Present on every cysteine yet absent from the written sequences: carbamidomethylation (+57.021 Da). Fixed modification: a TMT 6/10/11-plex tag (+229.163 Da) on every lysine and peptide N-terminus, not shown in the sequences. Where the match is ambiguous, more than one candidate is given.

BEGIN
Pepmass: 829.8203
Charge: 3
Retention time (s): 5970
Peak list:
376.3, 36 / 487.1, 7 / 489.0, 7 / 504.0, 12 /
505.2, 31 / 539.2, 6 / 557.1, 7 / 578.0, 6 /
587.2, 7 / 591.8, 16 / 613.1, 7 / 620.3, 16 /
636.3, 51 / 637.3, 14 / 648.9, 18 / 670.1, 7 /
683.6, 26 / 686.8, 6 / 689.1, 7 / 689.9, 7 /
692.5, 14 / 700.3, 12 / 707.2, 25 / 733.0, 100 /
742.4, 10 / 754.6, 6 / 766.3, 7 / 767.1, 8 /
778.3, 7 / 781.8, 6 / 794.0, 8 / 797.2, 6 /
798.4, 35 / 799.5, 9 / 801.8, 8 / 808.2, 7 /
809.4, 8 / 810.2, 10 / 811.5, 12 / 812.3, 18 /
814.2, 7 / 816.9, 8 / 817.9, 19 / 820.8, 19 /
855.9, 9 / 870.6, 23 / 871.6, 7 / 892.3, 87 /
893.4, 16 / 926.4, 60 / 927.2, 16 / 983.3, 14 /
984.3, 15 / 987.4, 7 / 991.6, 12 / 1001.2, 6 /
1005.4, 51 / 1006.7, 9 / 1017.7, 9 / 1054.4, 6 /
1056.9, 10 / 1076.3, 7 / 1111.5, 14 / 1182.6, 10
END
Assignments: {"y1": 376.3, "y2-H2O": 487.1, "y2": 505.2, "b3": 587.2, "b10++": 620.3, "y3": 636.3, "y3 isotope": 637.3, "b11++": 648.9, "b12++": 692.5, "b4": 700.3, "y4": 707.2, "b13-H2O++": 733.0, "b13++": 742.4, "b14++": 798.4, "y14++": 809.4, "b15-H2O++": 817.9, "b6": 870.6, "b6 isotope": 871.6, "y6": 892.3, "y6 isotope": 893.4, "b17++": 926.4, "y7-H2O": 987.4, "y7": 1005.4, "b19++": 1056.9, "b8": 1111.5, "b9": 1182.6}
Proposed sequence: MLLLGLLQAGGSVLGQAMEK
Conf.: very strong, 99%
Could also be: nothing close
Modifications: only the fixed ones
Chemical formula: C105[13C]8H197N25[15N]2O30S2
Matched intensity: 65%
Bonds covered: 14 of 19
Source protein: Lanosterol 14-alpha demethylase (CYP51A1, Q16850)
Residues: 7-26
Species: Homo sapiens
Peptide ends: one end was not made by the enzyme

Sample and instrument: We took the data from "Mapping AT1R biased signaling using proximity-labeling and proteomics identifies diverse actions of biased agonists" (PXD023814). In terms of species, the sample is from Homo sapiens. The protease used was trypsin. Ion dissociation was performed by CID. Fragment m/z values are accurate only to about 0.5.